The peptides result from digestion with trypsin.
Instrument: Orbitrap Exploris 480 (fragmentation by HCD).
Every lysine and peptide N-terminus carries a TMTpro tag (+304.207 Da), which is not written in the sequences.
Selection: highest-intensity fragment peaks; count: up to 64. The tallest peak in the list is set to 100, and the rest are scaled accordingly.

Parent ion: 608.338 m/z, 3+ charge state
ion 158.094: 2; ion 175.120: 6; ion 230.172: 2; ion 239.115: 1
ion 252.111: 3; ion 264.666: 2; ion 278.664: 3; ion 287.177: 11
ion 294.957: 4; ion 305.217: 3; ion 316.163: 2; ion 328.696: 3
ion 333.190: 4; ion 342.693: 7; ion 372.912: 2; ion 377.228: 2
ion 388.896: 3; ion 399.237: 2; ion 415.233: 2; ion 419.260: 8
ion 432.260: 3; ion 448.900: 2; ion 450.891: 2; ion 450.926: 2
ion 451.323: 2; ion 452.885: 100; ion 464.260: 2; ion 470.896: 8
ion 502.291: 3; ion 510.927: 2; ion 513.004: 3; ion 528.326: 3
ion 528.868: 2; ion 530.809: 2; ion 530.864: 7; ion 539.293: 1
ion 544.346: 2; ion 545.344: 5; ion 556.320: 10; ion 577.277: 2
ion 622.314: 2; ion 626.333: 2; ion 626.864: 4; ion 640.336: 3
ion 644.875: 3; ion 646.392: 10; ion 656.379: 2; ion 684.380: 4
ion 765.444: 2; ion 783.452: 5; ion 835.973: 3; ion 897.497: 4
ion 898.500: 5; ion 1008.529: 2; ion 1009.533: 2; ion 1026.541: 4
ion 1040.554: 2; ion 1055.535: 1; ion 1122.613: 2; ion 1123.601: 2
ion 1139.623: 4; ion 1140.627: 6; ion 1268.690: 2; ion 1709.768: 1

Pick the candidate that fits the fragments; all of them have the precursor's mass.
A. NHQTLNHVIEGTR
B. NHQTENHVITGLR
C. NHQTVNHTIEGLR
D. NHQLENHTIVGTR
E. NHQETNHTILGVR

D. b and y ions with a match: 9 for A, 7 for B, 7 for C, 16 for D and 7 for E.

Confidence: very high
Ions assigned:
m/z 158.094: y1-17
m/z 175.120: y1
m/z 278.664: b2^2
m/z 305.217: tag ion
m/z 316.163: y3-17
m/z 333.190: y3
m/z 342.693: b3^2
m/z 399.237: b4^2
m/z 415.233: y4-17
m/z 419.260: b1
m/z 432.260: y4
m/z 528.326: a2
m/z 539.293: b2-17
m/z 545.344: y5
m/z 556.320: b2
m/z 646.392: y6
m/z 656.379: a3
m/z 684.380: b3
m/z 765.444: y7-18
m/z 783.452: y7
m/z 897.497: y8
m/z 898.500: y8 M+1
m/z 1008.529: y9-18
m/z 1009.533: y9-18 M+1
m/z 1026.541: y9
m/z 1040.554: b6
m/z 1139.623: y10